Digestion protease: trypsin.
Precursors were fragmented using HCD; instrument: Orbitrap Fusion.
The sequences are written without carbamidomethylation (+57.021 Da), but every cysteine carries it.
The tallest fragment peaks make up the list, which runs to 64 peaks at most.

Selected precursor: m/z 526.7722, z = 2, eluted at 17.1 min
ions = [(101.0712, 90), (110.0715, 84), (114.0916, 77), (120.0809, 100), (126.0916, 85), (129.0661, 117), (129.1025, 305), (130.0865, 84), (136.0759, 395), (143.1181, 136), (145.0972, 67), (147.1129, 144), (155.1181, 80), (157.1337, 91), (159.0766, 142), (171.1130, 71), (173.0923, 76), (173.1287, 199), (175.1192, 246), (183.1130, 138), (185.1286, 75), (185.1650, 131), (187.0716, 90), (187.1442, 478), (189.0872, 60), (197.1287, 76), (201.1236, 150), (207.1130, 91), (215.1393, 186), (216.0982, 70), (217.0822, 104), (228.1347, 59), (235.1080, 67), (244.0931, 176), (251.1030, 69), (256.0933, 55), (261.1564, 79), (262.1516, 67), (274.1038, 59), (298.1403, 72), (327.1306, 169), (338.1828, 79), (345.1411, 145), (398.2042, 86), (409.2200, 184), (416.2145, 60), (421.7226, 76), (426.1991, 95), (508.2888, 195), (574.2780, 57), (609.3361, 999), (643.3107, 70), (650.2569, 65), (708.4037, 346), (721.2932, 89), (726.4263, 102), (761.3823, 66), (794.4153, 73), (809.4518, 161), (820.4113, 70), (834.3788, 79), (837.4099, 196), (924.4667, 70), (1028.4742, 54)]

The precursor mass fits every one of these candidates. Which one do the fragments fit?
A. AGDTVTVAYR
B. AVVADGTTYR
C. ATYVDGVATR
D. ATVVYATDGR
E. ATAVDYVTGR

Which one? A, AGDTVTVAYR. Number of matched b and y ions: 10 for A, 3 for B, 2 for C, 2 for D and 2 for E.

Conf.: 0.99
Matched peaks:
609.3361	y5
136.0759	imm. Y
708.4037	y6
175.1192	y1
173.1287	TV-CO internal
508.2888	y4
409.2200	y3
244.0931	b3
327.1306	b4-H2O
809.4518	y7
201.1236	TV internal
345.1411	b4
183.1130	TV-H2O internal
143.1181	VA-CO internal
129.0661	b2
217.0822	DT internal
426.1991	b5-H2O
207.1130	AY-CO internal
101.0712	a2
338.1828	y2
171.1130	VA internal
216.0982	a3
235.1080	AY internal
189.0872	DT-CO internal
274.1038	GDT internal
256.0933	GDT-H2O internal